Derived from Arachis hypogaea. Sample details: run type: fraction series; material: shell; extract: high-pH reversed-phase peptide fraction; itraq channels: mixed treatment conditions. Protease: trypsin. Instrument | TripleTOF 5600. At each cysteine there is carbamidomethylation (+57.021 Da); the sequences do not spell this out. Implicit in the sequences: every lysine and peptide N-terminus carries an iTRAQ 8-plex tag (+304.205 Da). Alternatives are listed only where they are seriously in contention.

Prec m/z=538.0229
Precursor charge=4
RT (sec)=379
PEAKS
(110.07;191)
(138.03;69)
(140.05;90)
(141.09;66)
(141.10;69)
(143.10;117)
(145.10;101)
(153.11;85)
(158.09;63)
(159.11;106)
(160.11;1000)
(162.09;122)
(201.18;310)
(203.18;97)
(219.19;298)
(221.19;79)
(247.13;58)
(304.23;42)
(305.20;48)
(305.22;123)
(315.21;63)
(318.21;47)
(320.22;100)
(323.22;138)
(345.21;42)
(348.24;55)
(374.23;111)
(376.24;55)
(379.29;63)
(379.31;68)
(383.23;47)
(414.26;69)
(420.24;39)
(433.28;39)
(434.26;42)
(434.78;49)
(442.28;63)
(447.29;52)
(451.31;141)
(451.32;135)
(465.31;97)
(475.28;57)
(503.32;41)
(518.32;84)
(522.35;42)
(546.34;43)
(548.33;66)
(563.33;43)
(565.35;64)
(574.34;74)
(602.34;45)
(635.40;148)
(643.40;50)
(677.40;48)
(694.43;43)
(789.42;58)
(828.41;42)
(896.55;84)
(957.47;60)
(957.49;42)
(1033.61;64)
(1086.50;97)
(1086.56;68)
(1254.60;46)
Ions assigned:
* 451.32 = y1 +K
* 635.40 = y3 +PS
* 318.21 = y3 2+
* 442.28 = b1 +H
* 828.41 = b4 +EEQ
* 957.47 = b5 +E
* 1086.50 = b6 +E
* 1254.60 = b8 +PA
* 110.07 = imm. H
* 305.22 = whole tag
Candidate peptides:
1. HEEQEEPAEMPSK, probability 90%
Calculated monoisotopic mass: 2148.0619 Da
Error: +0.3 ppm
Bond coverage: 7 of 12
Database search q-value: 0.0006
Measured neutral mass: 2148.062 Da